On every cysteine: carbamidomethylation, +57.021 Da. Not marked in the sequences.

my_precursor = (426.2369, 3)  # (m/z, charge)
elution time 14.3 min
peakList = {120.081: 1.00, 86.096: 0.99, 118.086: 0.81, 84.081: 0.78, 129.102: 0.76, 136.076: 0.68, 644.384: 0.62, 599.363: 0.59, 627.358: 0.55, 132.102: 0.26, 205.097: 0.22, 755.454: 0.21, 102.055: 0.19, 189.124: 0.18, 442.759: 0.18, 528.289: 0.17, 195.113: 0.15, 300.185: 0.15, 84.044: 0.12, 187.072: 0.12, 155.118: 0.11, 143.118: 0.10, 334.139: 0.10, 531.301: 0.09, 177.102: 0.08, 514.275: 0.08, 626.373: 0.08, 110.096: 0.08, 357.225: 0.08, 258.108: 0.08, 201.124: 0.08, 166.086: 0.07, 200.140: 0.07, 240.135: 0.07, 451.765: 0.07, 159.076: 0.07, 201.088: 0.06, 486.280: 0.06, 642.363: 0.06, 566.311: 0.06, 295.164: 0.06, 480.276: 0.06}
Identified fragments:
118.09 → y1
189.12 → y2
201.12 → b2
357.23 → b3
528.29 → b5
627.36 → b6
755.45 → b7
451.77 → b8^2+
480.28 → b9^2+
442.76 → b8-H2O^2+
599.36 → a6
159.08 → int. GE-CO
177.10 → int. FG-CO
187.07 → int. GE
201.09 → int. EA
205.10 → int. FG
258.11 → int. GEA
334.14 → int. FGE
84.04 → imm E-H2O
84.08 → imm K-NH3
86.10 → imm L/I
102.06 → imm E
120.08 → imm F
What it could be:
1) LSRNGVKFGEAV: very strong
Mods: none
Calculated monoisotopic mass: 1275.6935 Da
Error: -3.6 ppm
Matched intensity: 65%
Bonds covered: 9 of 11
Precursor neutral mass: 1275.689 Da
Stretches of unproven order: L1-S2, N4-G5

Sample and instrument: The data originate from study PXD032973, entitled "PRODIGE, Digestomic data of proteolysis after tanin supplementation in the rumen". Origin (species): Medicago x varia. The spectra come from peptides that were not subjected to protease digestion.